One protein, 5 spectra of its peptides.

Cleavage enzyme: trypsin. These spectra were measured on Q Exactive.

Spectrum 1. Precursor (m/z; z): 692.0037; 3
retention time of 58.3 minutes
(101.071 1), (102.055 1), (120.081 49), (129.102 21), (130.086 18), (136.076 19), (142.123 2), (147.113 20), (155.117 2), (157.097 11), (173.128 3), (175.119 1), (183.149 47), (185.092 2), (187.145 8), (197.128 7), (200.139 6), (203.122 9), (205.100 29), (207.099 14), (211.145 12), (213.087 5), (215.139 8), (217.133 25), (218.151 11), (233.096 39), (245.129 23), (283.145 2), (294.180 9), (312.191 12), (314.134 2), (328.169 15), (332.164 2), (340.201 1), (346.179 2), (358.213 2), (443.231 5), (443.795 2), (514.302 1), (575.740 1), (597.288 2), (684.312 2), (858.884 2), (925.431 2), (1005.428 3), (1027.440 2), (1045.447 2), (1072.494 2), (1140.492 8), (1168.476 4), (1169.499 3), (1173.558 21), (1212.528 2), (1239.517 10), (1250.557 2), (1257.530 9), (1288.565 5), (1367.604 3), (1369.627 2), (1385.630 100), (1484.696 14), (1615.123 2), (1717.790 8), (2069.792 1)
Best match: FPITMVPDTFGRDESYAK
Conf.: firm
Identified fragments: 102.055 (Imm-E), 120.081 (Imm-F), 129.102 (y1-18), 130.086 (y1-17), 136.076 (Imm-Y), 147.113 (y1), 183.149 (internal PI-28), 185.092 (internal PD-28), 187.145 (internal IT-28), 197.128 (internal VP), 200.139 (y2-18), 205.100 (internal TM-28), 211.145 (internal PI), 213.087 (internal PD), 215.139 (internal IT), 217.133 (a2), 218.151 (y2), 233.096 (internal TM), 245.129 (b2), 294.180 (internal PIT-18), 312.191 (internal PIT), 314.134 (internal PDT), 328.169 (internal MVP), 332.164 (internal TMV), 340.201 (b3-18), 346.179 (internal ITM), 358.213 (b3), 443.231 (internal PITM), 597.288 (y5), 684.312 (y12-18^2+), 858.884 (y15^2+), 925.431 (y8), 1072.494 (y9), 1173.558 (y10), 1288.565 (y11), 1367.604 (y12-18), 1385.630 (y12), 1484.696 (y13)

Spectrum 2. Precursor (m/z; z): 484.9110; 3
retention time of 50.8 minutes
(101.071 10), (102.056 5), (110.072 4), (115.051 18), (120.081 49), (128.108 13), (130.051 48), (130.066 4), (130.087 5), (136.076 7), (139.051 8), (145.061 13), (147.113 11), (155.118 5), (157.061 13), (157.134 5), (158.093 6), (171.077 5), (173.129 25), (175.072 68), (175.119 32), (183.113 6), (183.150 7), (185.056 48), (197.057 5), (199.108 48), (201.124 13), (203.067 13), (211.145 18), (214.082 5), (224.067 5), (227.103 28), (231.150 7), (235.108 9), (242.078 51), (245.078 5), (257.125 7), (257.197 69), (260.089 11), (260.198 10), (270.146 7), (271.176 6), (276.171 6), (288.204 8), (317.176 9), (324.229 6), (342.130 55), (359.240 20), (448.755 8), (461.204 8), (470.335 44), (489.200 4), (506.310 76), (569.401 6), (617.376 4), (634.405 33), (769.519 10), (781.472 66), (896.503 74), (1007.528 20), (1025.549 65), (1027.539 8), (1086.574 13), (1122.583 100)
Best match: DSGAPEDFKFALR
Conf.: firm
Identified fragments: 102.056 (Imm-E), 120.081 (Imm-F), 145.061 (internal SG), 158.093 (y1-17), 175.072 (a2), 175.119 (y1), 185.056 (b2-18), 199.108 (internal PE-28), 203.067 (b2), 227.103 (internal PE), 242.078 (b3-18), 245.078 (internal ED), 260.089 (b3), 271.176 (y2-17), 276.171 (internal FK), 288.204 (y2), 342.130 (internal PED), 359.240 (y3), 448.755 (y7^2+), 489.200 (internal PEDF), 506.310 (y4), 617.376 (y5-17), 634.405 (y5), 781.472 (y6), 896.503 (y7), 1007.528 (y8-18), 1025.549 (y8)

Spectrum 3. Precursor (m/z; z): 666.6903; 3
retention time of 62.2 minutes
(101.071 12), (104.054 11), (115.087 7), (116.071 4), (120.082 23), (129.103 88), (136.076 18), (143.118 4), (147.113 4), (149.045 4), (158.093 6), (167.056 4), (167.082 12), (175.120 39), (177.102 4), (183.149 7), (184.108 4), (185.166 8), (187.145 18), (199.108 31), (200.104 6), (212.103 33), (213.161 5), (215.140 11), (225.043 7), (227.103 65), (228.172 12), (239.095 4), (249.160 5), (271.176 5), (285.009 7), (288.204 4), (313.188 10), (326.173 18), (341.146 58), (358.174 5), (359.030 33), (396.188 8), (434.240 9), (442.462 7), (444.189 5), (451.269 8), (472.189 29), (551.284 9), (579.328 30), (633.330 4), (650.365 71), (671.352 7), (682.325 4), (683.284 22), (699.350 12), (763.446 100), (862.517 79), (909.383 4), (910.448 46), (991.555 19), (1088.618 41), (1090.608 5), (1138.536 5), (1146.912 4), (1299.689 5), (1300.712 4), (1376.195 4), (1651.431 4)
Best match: KVPENMPNPEVLAQYLR
Conf.: firm
Identified fragments: 101.071 (Imm-Q), 104.054 (Imm-M), 136.076 (Imm-Y), 158.093 (y1-17), 175.120 (y1), 184.108 (internal PN-28), 185.166 (internal VL-28), 199.108 (internal PE-28), 200.104 (internal AQ), 212.103 (internal PN), 213.161 (internal VL), 227.103 (internal PE), 228.172 (b2), 271.176 (y2-17), 288.204 (y2), 313.188 (internal LAQ), 326.173 (internal VPE), 341.146 (internal PEN), 434.240 (y3-17), 451.269 (y3), 472.189 (internal PENM), 551.284 (b5-17), 579.328 (y4), 650.365 (y5), 671.352 (a6), 682.325 (b6-17), 683.284 (internal PENMPN), 699.350 (b6), 763.446 (y6), 862.517 (y7), 910.448 (b8), 991.555 (y8), 1088.618 (y9)

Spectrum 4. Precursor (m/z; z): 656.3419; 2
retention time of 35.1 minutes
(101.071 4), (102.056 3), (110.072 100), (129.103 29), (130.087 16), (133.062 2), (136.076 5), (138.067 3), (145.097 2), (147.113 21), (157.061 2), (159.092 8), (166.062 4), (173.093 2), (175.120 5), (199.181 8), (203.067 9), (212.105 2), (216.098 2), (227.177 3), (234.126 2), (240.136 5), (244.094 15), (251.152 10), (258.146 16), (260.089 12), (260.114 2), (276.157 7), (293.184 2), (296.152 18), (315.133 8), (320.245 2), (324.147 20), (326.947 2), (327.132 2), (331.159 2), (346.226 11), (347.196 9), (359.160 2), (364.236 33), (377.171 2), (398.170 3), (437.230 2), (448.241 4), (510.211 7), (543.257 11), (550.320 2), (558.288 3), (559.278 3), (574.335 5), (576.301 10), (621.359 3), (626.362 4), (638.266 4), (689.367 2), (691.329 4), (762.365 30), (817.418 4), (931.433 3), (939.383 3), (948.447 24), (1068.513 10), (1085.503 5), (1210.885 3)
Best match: LLHWADQTAEK
Conf.: firm
Identified fragments: 101.071 (Imm-Q), 102.056 (Imm-E), 110.072 (Imm-H), 129.103 (y1-18), 130.087 (y1-17), 145.097 (internal TA-28), 147.113 (y1), 159.092 (Imm-W), 173.093 (internal TA), 199.181 (a2), 216.098 (internal DQ-28), 227.177 (b2), 244.094 (internal DQ), 251.152 (internal LH), 258.146 (y2-18), 276.157 (y2), 296.152 (internal HW-28), 315.133 (internal ADQ), 324.147 (internal HW), 346.226 (b3-18), 347.196 (y3), 364.236 (b3), 437.230 (internal LHW), 448.241 (y4), 510.211 (internal HWAD), 543.257 (y9^2+), 550.320 (b4), 558.288 (y5-18), 559.278 (y5-17), 576.301 (y5), 621.359 (b5), 691.329 (y6), 762.365 (y7), 948.447 (y8), 1085.503 (y9)

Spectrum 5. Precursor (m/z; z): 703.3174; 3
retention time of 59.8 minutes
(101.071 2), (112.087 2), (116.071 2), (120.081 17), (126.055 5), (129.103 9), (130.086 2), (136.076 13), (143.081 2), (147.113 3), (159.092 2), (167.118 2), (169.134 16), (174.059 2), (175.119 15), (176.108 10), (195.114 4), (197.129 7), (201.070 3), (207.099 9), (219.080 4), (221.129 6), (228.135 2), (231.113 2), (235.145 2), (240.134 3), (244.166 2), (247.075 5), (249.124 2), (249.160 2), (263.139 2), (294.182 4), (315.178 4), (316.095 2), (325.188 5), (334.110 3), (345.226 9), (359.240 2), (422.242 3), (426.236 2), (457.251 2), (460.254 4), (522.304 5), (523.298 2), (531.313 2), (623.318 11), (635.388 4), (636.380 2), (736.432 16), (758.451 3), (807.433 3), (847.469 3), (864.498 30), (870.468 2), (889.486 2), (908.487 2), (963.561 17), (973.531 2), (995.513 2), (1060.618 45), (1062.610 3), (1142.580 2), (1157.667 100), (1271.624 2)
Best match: MDSMDEKEFSTALYDVAR
Conf.: firm
Identified fragments: 112.087 (Imm-R-17), 120.081 (Imm-F), 136.076 (Imm-Y), 175.119 (y1), 219.080 (a2), 247.075 (b2), 316.095 (b3-18), 334.110 (b3), 345.226 (y3), 460.254 (y4), 623.318 (y5), 807.433 (y7), 908.487 (y8), 995.513 (y9), 1142.580 (y10), 1271.624 (y11)
Probably mixed in: FTPPVQTLYALR [z=2] - 249.124 (b2), 359.240 (y3), 522.304 (y4), 635.388 (y5), 736.432 (y6), 864.498 (y7), 963.561 (y8), 1060.618 (y9), 1157.667 (y10)

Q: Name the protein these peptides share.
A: Lysine--tRNA ligase (lysS, A0AAE6IV12, Treponema phagedenis).

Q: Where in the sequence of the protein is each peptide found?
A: LLHWADQTAEK (7-17), KVPENMPNPEVLAQYLR (79-95), FPITMVPDTFGRDESYAK (96-113), DSGAPEDFKFALR (427-439), MDSMDEKEFSTALYDVAR (466-483).

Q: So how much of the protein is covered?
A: The peptides include 77 of the 528 residues of the protein (15%).